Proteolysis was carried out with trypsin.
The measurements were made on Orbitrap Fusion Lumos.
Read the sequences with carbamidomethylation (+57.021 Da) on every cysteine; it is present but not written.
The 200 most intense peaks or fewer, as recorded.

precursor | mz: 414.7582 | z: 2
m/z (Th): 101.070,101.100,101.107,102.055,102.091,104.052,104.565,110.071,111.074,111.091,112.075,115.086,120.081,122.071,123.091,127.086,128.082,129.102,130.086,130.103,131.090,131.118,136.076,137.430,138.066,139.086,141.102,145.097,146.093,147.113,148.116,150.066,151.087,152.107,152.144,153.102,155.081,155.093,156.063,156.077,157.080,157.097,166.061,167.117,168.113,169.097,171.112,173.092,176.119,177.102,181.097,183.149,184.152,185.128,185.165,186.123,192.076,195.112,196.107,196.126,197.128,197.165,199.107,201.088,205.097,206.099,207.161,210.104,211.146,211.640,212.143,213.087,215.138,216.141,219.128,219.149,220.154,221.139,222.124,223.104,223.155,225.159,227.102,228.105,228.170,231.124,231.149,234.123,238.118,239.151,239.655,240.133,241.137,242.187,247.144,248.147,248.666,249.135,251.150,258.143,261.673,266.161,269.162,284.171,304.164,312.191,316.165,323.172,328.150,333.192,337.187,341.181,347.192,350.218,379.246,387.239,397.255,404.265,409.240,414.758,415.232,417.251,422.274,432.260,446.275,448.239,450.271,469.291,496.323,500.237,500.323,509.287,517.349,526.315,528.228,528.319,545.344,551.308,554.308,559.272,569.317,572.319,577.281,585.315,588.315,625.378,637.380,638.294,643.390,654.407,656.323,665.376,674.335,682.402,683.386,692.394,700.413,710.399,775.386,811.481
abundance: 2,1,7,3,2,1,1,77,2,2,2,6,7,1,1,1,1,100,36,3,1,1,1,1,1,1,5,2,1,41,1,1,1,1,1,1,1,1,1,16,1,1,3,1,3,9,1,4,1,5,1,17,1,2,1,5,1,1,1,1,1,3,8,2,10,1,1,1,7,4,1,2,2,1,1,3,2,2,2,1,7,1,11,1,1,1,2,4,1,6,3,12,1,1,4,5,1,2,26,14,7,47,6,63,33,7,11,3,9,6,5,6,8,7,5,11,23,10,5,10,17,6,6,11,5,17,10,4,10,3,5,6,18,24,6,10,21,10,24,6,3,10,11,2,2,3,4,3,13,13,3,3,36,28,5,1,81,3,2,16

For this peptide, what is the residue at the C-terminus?
That is lysine (K).

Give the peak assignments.
147.113 y1 +K, 284.171 y2 +H, 397.255 y3 +L, 496.323 y4 +V, 248.666 y4++, 643.390 y5 +F, 700.413 y6 +G, 186.123 b2 +KG, 333.192 b3 +F, 432.260 b4 +V, 545.344 b5 +L, 682.402 b6 +H, 129.102 y1-H2O, 130.086 y1-NH3, 266.161 y2-H2O, 379.246 y3-H2O, 683.386 y6-NH3, 168.113 b2-H2O, 169.097 b2-NH3, 316.165 b3-NH3, 528.319 b5-NH3, 665.376 b6-NH3, 101.107 a1, 404.265 a4, 517.349 a5, 654.407 a6, 414.758 precursor++, 304.164 internal GFV, 350.218 internal VLH, 417.251 internal GFVL, 110.071 immonium H, 120.081 immonium F, 111.074 immonium H M+1, 131.090 y1-NH3 M+1, 148.116 y1 M+1

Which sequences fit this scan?
KGFVLHK, 0.99

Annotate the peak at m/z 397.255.
The ion observed at m/z 397.255 is y3. It represents the last 3 residues (LHK), charge 1+.

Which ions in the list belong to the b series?
b2, b3, b4, b5 and b6.

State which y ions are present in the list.
y1, y2, y3, y4, y5 and y6.

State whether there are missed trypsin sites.
1 (after K1).